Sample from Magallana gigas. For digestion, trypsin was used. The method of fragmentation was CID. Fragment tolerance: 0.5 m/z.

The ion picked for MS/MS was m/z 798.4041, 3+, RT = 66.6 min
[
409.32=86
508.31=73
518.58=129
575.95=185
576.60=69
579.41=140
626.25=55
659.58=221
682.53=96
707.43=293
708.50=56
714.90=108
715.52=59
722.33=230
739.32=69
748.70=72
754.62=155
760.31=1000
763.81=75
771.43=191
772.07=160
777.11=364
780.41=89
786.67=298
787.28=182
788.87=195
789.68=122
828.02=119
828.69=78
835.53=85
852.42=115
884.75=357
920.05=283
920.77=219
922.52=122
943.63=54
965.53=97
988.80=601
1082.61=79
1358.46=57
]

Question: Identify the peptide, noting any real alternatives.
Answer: DNGMHALIIYDDLSKQAVAYR
P(correct): 99%

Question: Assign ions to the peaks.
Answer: 409.32 y3, 508.31 y4, 518.58 y9 2+, 575.95 y10 2+, 579.41 y5, 626.25 b6, 659.58 y17 3+, 707.43 y6, 708.50 y6 M+1, 714.90 y12 2+, 722.33 b7-NH3 or y19 3+, 739.32 b7, 760.31 y20 3+, 828.02 y14 2+, 835.53 y7, 852.42 b8, 884.75 y15 2+, 920.05 y16 2+, 922.52 y8, 943.63 b17 2+, 965.53 b9, 988.80 y17 2+, 1082.61 y19 2+